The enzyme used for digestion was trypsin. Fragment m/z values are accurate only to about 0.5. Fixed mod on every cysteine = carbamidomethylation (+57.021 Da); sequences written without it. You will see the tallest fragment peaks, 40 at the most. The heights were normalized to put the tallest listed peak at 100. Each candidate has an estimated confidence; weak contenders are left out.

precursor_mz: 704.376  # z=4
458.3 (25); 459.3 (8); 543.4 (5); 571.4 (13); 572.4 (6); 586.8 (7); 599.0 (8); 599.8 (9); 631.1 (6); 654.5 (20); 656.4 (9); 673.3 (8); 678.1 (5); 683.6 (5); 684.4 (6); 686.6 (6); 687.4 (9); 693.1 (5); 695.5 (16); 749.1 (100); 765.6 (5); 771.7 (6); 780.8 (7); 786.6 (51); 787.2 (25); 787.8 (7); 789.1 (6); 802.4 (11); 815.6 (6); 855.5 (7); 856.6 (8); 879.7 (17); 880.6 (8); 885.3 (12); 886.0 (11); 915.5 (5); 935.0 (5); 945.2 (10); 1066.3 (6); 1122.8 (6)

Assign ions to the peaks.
{"458.3": "y4", "571.4": "y5", "684.4": "y6", "855.5": "y8", "915.5": "y16++", "765.6": "b13++", "879.7": "b15++", "945.2": "b16++", "1122.8": "b20++", "749.1": "b20+++", "935.0": "y17-H2O++", "786.6": "y21+++ or b21+++", "459.3": "y4 13C", "572.4": "y5 13C"}

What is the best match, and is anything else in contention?
SRDVEVLEGRPQYVEMAGNLIPITK [confident, 99%]

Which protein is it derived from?
Ankyrin-2 (CGI_10019530, K1Q086), residues 1592 to 1616; the same sequence is also encoded elsewhere (other genes: 1).

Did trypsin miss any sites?
1, on the C-terminal side of R2.

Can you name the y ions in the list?
y4, y5, y6, y8 and y16.